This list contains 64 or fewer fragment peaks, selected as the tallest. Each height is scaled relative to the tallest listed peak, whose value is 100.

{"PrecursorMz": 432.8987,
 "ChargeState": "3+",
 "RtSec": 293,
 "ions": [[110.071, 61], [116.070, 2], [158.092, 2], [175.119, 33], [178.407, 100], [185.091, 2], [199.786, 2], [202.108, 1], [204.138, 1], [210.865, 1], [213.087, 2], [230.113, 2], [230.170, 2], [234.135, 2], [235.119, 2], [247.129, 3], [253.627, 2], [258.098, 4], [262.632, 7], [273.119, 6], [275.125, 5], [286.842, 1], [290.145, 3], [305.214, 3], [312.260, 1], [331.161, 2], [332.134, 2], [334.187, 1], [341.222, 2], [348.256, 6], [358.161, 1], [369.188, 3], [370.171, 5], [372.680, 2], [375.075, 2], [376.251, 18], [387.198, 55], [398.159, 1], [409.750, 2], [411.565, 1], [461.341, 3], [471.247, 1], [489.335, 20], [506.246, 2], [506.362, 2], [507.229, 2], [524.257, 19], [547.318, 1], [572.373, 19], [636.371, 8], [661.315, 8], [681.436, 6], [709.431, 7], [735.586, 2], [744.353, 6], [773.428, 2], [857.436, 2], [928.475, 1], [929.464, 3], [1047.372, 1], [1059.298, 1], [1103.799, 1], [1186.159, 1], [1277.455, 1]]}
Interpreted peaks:
y1	175.119
y2	290.145
y3	387.198
y4	524.257
y4^2	262.632
y5	661.315
y5^2	331.161
b1	376.251
b2	489.335
b3	636.371
b4	773.428
y1-NH3	158.092
y2-NH3	273.119
y3-H2O	369.188
y3-NH3	370.171
y4-H2O	506.246
y4-NH3	507.229
y4-H2O^2	253.627
y6-CH4SO	744.353
y7-CH4SO	857.436
b3-CH4SO	572.373
b4-CH4SO	709.431
a1	348.256
a2	461.341
prec-CH4SO^3	411.565
int. PD-CO	185.091
int. PD	213.087
int. HP	235.119
int. HH-CO	247.129
int. HH	275.125
imm(H)	110.071
cleaved tag	305.214
Likeliest peptide: (+304.21)-ALM(+15.99)HHPDR (prob. 99%)
Chemical formula: C49[13C]7H90N16[15N]2O15S | Calculated monoisotopic mass: 1295.6729 Da | Precursor error: +1.0 ppm | Intensity explained: 67% | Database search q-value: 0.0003 | Protein: DnaJ homolog subfamily C member 7 (DNAJC7, Q99615) | Protein positions: 405-412 | Taxon: Homo sapiens | Measured neutral mass: 1295.674 Da

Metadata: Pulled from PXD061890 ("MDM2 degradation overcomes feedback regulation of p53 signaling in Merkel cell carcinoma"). The biological material was derived from Homo sapiens. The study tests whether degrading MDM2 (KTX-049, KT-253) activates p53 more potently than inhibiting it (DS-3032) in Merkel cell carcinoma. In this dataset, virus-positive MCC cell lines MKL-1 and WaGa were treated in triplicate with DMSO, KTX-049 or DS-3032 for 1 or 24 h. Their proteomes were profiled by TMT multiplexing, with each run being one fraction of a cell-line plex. Cleavage enzyme: trypsin. These are HCD spectra acquired on Orbitrap Fusion Lumos.